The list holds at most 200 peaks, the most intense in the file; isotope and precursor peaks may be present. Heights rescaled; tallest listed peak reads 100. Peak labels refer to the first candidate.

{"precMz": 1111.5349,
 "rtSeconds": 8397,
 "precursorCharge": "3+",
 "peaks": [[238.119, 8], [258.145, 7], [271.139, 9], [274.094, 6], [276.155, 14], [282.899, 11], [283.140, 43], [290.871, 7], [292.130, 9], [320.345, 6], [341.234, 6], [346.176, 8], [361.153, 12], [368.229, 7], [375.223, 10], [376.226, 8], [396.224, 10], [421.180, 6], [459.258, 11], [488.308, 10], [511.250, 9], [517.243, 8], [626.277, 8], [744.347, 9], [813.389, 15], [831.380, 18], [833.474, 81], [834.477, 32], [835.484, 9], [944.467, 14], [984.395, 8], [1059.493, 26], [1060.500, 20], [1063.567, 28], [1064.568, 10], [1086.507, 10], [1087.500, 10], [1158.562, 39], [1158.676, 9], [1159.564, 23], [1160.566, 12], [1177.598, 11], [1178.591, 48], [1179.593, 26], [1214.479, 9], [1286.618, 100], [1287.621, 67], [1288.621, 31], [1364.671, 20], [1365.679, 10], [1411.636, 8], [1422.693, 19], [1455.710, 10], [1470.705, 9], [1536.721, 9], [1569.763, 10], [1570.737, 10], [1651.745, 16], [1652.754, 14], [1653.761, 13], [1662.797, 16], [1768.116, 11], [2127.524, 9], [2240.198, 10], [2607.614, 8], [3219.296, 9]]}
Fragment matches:
ion	m/z
y2 +EK	276.155
y3 +V	375.223
y4 +L	488.308
y7 +PFT	833.474
y9 +TE	1063.567
y10 +D	1178.591
y11 +W	1364.671
y13 +DG	1536.721
y14 +D	1651.745
b3 +TVC[+57.0215]	361.153
b7	831.380
b8 +L	944.467
b9 +D	1059.493
b10 +V	1158.562
b11 +Q	1286.618
y2-H2O	258.145
int. PAN	283.140
int. PFT	346.176
int. VQPA	396.224
int. PFTL	459.258
int. PANID	511.250
int. PANIDD	626.277
y7 iso1	834.477
y7 iso2	835.484
b9 iso1	1060.500
y9 iso1	1064.568
b10 iso1	1159.564
b10 iso2	1160.566
y10 iso1	1179.593
b11 iso1	1287.621
b11 iso2	1288.621
y11 iso1	1365.679
y14 iso1	1652.754
y14 iso2	1653.761
First choice: TVC[+57.0215]IYGHLDVQPANIDDGWDTEPFTLVEK (high)
Mass error: +3.6 ppm; Matched intensity: 73%; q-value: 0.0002; From protein: Cytosolic non-specific dipeptidase (CNDP2, A0A671W6L7); Residues: 93-121; Species: Sparus aurata; Stretches of unproven order: T1-C3, I4-H7, P12-I15, D17-G18, T21-E22, P23-T25, E28-K29

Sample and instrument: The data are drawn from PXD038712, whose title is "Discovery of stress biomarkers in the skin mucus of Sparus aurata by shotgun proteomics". Sample species: Sparus aurata. Conditions of this sample: material: skin mucus; treatment: hypoxia. Enzymatic digestion was performed using trypsin. Acquisition instrument: Q Exactive.